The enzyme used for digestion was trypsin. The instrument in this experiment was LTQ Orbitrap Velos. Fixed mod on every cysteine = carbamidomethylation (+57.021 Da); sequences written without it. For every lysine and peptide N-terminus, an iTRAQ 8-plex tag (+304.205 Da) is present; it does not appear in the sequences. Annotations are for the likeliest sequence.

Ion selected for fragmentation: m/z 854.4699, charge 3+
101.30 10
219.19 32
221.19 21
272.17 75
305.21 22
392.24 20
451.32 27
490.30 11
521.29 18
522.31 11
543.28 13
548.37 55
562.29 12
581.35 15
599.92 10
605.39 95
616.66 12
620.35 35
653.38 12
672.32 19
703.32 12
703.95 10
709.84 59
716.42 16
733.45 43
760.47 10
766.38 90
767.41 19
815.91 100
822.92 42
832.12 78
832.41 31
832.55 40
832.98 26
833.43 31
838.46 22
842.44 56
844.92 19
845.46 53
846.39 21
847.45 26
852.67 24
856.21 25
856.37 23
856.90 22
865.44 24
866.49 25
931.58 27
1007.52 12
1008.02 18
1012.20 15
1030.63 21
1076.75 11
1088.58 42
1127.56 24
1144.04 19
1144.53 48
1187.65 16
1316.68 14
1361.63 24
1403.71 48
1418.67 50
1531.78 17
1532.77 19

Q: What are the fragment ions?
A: y1 = 451.32; y2 = 548.37; y3 = 605.39; y4 = 733.45; y6 = 931.58; b2 = 581.35; b6 = 1088.58; b9 = 1361.63; b10 = 1418.67; b11 = 1531.78; a3 = 716.42; cleaved tag = 305.21

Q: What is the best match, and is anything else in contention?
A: YIYEQSDSAGIVVVQGPK
Est. probability: 0.99
Other possibilities: none

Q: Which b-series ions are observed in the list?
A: b2, b6, b9, b10 and b11.

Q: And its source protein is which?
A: Long-chain acyl-CoA synthetase 2 (U5TRI0), residues 102 to 119 (not unique: other genes encoding it, 1).